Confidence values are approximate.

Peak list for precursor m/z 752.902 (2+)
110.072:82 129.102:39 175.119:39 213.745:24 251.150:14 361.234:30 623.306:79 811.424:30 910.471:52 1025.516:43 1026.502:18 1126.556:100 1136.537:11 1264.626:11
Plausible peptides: {"KLHTDVSYLAAMR": "strong"}
PTMs: none
Monoisotopic mass: 1503.7868 Da
Bond coverage: 5 of 12
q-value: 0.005
Neutral mass: 1503.789 Da
Order not fixed by the main ion series: K1-H3, S7-M12
Labelled peaks:
- immonium H, 110.072
- y1, 175.119
- internal LH, 251.150
- b3-H2O, 361.234
- y11-H2O++, 623.306
- y7, 811.424
- y8, 910.471
- y9, 1025.516
- y10, 1126.556

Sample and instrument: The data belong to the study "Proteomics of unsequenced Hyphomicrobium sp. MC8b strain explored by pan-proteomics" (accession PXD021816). Species sampled: Hyphomicrobium sp. MC8b. Cleaved with trypsin. The instrument in this experiment was Q Exactive HF.